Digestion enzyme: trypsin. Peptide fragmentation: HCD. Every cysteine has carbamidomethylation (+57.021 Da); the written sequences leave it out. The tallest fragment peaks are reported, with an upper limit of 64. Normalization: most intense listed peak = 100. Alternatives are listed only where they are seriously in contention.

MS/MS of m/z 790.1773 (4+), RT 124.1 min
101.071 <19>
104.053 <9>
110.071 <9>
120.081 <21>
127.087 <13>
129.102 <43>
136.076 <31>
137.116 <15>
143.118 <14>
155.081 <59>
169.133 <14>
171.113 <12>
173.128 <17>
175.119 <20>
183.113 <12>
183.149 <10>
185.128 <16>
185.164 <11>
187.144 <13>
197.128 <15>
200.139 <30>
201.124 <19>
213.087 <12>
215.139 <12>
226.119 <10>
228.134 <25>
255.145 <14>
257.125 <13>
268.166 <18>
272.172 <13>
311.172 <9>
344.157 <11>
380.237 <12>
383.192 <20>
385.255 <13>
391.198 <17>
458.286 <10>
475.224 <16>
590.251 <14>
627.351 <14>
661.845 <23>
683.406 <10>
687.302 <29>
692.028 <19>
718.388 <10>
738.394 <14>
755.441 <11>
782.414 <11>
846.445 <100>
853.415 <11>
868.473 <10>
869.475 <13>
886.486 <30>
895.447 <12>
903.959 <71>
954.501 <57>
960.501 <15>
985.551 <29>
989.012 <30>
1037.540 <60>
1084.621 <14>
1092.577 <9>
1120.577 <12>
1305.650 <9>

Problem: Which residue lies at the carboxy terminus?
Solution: R (arginine).

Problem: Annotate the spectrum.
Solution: {"y_1 +R": 175.119, "y_2 +P": 272.172, "y_3 +L": 385.255, "y_8": 954.501, "y_11++ +PRD": 661.845, "y_12++ +I": 718.388, "y_13++ +Q": 782.414, "y_15++ +GA": 846.445, "y_16++ +D": 903.959, "y_17++ +L": 960.501, "y_18++ +G": 989.012, "y_19++ +P": 1037.540, "y_19+++": 692.028, "b_2 +VT": 201.124, "b_6": 627.351, "b_7 +K": 755.441, "b_8 +M": 886.486, "b_9 +V": 985.551, "b_10 +V": 1084.621, "y_2-NH3": 255.145, "y_11-NH3": 1305.650, "y_16-NH3++": 895.447, "b_2-H2O": 183.113, "b_3-H2O": 311.172, "b_8-H2O": 868.473, "a_2": 173.128, "internal PG-CO": 127.087, "internal GL-CO": 143.118, "internal PG": 155.081, "internal VP-CO": 169.133, "internal GL": 171.113, "internal VP": 197.128, "internal DP": 213.087, "internal QQ": 257.125, "internal PGL": 268.166, "internal SQQ": 344.157, "internal PGLD": 383.192, "Imm-Q": 101.071, "Imm-M": 104.053}

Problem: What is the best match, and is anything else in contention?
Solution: VTQQGLKMVVPGLDGAQIPRDPSQQELPR (confident, 99%)

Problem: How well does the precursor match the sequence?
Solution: The computed m/z is 790.1751; the error is therefore +2.8 ppm.